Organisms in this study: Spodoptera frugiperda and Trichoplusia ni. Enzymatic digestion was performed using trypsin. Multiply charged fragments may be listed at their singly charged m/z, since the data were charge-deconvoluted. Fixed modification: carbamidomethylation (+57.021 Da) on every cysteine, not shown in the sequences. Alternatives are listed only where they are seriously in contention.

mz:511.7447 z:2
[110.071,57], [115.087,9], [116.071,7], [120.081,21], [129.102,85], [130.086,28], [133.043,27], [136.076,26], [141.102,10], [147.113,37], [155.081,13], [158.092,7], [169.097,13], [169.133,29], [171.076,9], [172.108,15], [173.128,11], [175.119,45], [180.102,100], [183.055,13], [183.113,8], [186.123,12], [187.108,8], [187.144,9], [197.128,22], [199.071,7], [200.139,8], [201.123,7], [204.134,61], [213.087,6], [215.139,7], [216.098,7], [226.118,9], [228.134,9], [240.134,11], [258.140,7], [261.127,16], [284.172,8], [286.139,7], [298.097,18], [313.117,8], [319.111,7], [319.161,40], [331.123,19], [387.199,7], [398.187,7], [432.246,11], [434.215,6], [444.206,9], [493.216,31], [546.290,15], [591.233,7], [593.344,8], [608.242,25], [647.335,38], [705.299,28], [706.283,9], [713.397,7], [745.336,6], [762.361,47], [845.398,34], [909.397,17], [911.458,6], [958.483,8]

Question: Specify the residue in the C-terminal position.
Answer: Lysine (K).

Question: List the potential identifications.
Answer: IM(+15.99)N(+0.98)TNIDGK
Reliability: 99%

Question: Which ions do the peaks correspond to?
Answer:
mz,ion
147.113,y1
204.134,y2
319.161,y3
432.246,y4
546.290,y5
647.335,y6
762.361,y7
909.397,y8
261.127,b2
129.102,y1-H2O
130.086,y1-NH3
186.123,y2-H2O
187.108,y2-NH3
745.336,y7-NH3
845.398,y8-CH4SO
197.128,b2-CH4SO
286.139,int(IDG)
331.123,int(N(+0.98)TN)
444.206,int(N(+0.98)TNI)

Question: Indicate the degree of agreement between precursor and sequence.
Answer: Error -0.2 ppm vs. calculated m/z 511.7448.